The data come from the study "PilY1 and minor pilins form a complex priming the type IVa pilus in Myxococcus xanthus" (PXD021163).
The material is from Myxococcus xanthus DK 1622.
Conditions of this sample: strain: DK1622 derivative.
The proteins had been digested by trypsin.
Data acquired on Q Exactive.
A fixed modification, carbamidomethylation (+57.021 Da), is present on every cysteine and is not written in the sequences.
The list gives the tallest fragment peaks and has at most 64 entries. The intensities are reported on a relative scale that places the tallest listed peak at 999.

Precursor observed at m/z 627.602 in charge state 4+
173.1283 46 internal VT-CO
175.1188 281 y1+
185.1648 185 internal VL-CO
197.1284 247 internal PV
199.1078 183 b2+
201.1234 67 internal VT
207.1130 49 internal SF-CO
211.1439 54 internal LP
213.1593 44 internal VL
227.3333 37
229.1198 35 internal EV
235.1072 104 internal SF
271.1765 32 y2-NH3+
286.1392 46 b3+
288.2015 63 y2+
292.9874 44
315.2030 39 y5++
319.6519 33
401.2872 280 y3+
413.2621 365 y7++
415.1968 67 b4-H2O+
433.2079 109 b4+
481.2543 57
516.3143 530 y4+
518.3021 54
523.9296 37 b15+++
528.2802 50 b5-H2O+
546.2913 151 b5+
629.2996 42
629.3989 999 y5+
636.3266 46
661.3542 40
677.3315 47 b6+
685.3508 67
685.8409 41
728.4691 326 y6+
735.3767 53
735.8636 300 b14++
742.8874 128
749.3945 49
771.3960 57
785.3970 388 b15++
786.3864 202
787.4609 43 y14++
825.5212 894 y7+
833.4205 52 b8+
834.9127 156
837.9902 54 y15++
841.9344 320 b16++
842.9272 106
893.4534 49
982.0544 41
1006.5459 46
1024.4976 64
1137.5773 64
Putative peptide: TPSFIMGVTGHRGEVLPVLDLLR
Est. probability: 0.99
PTMs: none | Calculated mass: 2506.3730 Da | Bond coverage: 16 of 22 | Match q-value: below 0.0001 | Protein match: Protein FrzA (frzA, P43498) | Protein positions: 49-71 | Protein's organism: Myxococcus xanthus | Precursor neutral mass: 2506.379 Da | Order not fixed by the main ion series: T1-P2, G7-V8, G10-E14